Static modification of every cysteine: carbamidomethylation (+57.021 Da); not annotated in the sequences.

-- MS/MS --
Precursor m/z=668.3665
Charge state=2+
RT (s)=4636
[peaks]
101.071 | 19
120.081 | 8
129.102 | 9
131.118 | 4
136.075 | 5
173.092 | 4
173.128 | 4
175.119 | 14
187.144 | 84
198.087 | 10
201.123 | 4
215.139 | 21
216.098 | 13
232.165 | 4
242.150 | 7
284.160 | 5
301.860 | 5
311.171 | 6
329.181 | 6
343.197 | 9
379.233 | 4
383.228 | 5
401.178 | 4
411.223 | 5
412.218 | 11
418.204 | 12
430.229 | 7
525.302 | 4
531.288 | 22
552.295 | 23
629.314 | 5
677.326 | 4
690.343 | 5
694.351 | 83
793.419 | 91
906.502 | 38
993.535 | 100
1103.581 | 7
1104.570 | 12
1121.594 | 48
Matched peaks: 175.119 y1 +R, 418.204 y3 +NE, 531.288 y4 +I, 694.351 y5 +Y, 793.419 y6 +V, 906.502 y7 +L, 993.535 y8 +S, 1121.594 y9 +Q, 215.139 b2 +TL, 343.197 b3 +Q, 430.229 b4 +S, 401.178 y3-17, 677.326 y5-17, 1103.581 y9-18, 1104.570 y9-17, 552.295 y9-18^2+, 412.218 b4-18, 525.302 b5-18, 187.144 a2, 173.128 internal-SL-28, 198.087 internal-QS-18, 201.123 internal-SL, 216.098 internal-QS, 242.150 internal-LQ, 311.171 internal-LQS-18, 329.181 internal-LQS, 101.071 Imm-Q, 136.075 Imm-Y
Best match: TLQSLVYINER
Certainty: secure
Theoretical neutral mass: 1334.7194 Da; Mass error: -0.7 ppm; Backbone bonds with an ion: 8 of 10; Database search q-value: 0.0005; Neutral mass: 1334.718 Da; Residues the ladder does not order: T1-L2, N9-E10

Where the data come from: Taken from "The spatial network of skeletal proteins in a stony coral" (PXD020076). Sample origin: Stylophora pistillata. The study maps spatial protein–protein interactions among the organic matrix proteins embedded in the skeleton of the stony coral Stylophora pistillata. Cleaned, powdered skeleton was chemically cross-linked with BS3, then decalcified in EDTA, giving EDTA-soluble and EDTA-insoluble protein fractions. Cross-linked peptides were identified by tandem mass spectrometry to build interaction networks. Experimental condition: material: skeleton (cleaned skeletal powder); treatment: BS3 cross-linking; extract: EDTA-soluble skeletal organic matrix. The sample was digested using trypsin. Run on Q Exactive HF.